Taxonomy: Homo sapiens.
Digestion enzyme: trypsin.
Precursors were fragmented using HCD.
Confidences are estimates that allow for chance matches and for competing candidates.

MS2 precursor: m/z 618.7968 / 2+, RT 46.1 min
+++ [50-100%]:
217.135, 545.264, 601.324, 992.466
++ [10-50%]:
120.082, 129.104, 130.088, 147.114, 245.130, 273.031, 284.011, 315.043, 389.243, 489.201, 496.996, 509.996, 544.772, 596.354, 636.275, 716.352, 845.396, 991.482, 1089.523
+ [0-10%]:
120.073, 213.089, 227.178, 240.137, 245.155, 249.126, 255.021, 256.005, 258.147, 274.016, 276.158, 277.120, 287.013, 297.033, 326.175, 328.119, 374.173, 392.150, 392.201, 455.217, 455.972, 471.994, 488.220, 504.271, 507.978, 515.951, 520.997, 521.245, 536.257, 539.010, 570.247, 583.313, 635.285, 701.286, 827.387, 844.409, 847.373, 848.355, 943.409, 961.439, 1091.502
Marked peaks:
- y1+ +K, 147.114
- y2+ +E, 276.158
- y3+ +L, 389.243
- y4+ +D, 504.271
- y5+ +P, 601.324
- y6+ +D, 716.352
- y7+ +Q[Deamidated], 845.396
- y8+ +F, 992.466
- y9+ +P, 1089.523
- y9++, 545.264
- b2+ +FP, 245.130
- b3+ +F, 392.201
- b4+ +Q[Deamidated], 521.245
- b5+ +D, 636.275
- b7+ +PD, 848.355
- b8+ +L, 961.439
- y1-H2O+, 129.104
- y1-NH3+, 130.088
- y2-H2O+, 258.147
- y5-H2O+, 583.313
- y7-H2O+, 827.387
- y8-NH3++, 488.220
- y9-H2O++, 536.257
- a2+, 217.135
- internal DP, 213.089
- internal FQ[Deamidated]-CO, 249.126
- internal FQ[Deamidated], 277.120
- internal PDL, 326.175
- internal DPD, 328.119
- internal PFQ[Deamidated], 374.173
- internal FQ[Deamidated]D, 392.150
- internal PDLE, 455.217
- internal PFQ[Deamidated]D, 489.201
- internal PFQ[Deamidated]DPD, 701.286
- immonium F, 120.082
Top candidate: FPFQ[Deamidated]DPDLEK (confidence 99%)
Calculated monoisotopic mass: 1235.5710 Da; Precursor mass error: +6.5 ppm; Matched intensity: 75%; Bonds covered: 9 of 9; Source protein: Exocyst complex component 6 (EXOC6, Q8TAG9); Residues: 463-472; Taxon: Homo sapiens; Stretches of unproven order: none